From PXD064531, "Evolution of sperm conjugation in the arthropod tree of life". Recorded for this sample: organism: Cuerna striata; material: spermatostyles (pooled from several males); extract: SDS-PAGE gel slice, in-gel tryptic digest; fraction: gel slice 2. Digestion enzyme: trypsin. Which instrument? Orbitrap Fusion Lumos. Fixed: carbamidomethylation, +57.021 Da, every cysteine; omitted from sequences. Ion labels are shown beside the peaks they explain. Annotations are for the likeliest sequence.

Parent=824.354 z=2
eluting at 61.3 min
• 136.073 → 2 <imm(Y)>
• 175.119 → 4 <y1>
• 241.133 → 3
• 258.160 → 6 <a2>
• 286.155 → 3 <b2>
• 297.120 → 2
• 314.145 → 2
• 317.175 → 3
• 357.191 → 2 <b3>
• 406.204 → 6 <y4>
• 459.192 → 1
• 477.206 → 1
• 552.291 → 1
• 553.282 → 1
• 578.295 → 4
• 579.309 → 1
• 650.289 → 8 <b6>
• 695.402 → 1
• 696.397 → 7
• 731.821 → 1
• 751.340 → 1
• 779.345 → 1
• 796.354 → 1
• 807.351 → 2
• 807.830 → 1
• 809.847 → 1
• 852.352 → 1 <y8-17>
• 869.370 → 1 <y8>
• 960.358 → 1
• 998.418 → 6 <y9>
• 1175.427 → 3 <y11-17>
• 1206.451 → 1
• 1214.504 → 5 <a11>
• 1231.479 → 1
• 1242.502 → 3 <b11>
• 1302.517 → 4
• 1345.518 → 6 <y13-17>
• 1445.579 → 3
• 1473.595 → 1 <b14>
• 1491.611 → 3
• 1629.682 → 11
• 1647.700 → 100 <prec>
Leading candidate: WVAVGDENYGEGSSR plus a sodium ion in place of a proton (+21.982 Da), site not determined (confidence 0.40) or anything else (confidence 0.60)
Observed mass: 1646.693 Da